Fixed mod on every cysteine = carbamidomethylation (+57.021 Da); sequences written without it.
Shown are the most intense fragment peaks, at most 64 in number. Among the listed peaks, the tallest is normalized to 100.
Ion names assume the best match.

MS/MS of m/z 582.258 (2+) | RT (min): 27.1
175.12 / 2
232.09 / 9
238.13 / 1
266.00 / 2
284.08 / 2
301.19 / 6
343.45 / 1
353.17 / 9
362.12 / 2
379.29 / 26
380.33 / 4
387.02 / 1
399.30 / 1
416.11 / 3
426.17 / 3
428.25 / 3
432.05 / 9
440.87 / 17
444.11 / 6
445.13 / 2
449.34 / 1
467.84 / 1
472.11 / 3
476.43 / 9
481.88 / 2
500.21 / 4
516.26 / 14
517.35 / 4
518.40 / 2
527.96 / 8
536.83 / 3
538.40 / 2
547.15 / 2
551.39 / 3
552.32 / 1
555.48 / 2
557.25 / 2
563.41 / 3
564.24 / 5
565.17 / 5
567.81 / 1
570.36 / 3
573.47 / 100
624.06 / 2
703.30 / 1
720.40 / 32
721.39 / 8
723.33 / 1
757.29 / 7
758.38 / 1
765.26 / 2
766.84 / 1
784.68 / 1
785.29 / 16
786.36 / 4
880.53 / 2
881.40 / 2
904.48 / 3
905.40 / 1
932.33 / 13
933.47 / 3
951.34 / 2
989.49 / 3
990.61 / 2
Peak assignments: 175.12 [y1]; 232.09 [y2]; 379.29 [y3]; 516.26 [y4]; 720.40 [y6]; 880.53 [y7]; 440.87 [y7²⁺]; 951.34 [y8]; 476.43 [y8²⁺]; 284.08 [b3]; 444.11 [b4]; 785.29 [b7]; 932.33 [b8]; 989.49 [b9]; 426.17 [b4-H2O]; 416.11 [a4]; 757.29 [a7]; 573.47 [p-H2O²⁺]; 380.33 [y3 13C]; 445.13 [b4 13C]; 517.35 [y4 13C]; 721.39 [y6 13C]; 786.36 [b7 13C]; 881.40 [y7 13C]; 990.61 [b9 13C]
Peptide call: [Gln->pyro-Glu]-QTACFGHFGR (very high)
Molecular formula: C51H70N16O14S | Monoisotopic mass: 1162.4978 Da | Bonds covered: 7 of 9 | Observed mass: 1162.501 Da

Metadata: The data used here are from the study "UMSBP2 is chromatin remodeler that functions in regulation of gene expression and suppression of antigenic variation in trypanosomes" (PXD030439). The sample material stems from Trypanosoma brucei. Digested with trypsin. Fragment spectra were generated by CID and measured on LTQ Orbitrap. MS2 resolution: low (0.5 m/z tolerance).